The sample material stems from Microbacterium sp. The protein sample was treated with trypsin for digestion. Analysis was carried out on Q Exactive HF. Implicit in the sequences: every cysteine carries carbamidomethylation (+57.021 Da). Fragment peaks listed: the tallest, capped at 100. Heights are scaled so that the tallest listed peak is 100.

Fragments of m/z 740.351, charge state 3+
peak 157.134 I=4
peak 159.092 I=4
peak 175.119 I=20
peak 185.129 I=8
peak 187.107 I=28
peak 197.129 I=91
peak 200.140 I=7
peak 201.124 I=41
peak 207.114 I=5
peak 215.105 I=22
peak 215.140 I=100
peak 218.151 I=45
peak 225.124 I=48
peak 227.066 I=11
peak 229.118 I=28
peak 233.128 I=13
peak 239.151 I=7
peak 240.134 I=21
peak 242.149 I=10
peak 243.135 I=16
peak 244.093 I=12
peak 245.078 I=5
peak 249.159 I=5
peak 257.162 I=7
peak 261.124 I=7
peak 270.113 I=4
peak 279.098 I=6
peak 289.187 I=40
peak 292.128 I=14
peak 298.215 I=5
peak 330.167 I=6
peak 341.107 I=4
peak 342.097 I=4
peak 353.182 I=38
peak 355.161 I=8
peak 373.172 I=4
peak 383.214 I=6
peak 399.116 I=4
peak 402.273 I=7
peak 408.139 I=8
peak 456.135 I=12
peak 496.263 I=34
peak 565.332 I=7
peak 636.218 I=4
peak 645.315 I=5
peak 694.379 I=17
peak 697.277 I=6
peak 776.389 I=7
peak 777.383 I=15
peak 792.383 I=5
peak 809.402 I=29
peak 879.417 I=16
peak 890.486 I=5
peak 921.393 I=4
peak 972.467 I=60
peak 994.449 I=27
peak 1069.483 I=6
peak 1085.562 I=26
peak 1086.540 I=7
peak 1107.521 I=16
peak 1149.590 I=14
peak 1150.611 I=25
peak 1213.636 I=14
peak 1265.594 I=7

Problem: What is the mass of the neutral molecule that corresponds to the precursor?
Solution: 2218.031 Da [(m/z − 1.00728) × 3].

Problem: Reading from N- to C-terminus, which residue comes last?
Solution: Lysine, K.

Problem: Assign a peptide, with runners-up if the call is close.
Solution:
#1 ELQDDGGYQKIYDEYLAAK (confidence 90%)

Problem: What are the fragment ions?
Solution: 218.15 [y2], 289.19 [y3], 402.27 [y4], 565.33 [y5], 694.38 [y6], 809.40 [y7], 972.47 [y8], 1085.56 [y9], 1213.64 [y10], 243.14 [b2], 200.14 [y2-H2O], 201.12 [y2-NH3], 792.38 [y7-NH3], 225.12 [b2-H2O], 353.18 [b3-H2O], 697.28 [b7-H2O], 215.14 [a2], 157.13 [internal LA-CO], 185.13 [internal LA], 227.07 [internal DE-H2O], 242.15 [internal LQ], 244.09 [internal QD], 245.08 [internal DE], 257.16 [internal QK], 279.10 [internal YD], 292.13 [internal YQ], 408.14 [internal YDE]
Further peaks fit a co-eluting peptide: DVGTIDSFFDAHR (2+), giving 175.12 [y1], 215.11 [b2], 373.17 [b4], 383.21 [y3], 645.32 [y5], 879.42 [y7], 1107.52 [y9], 1265.59 [y11]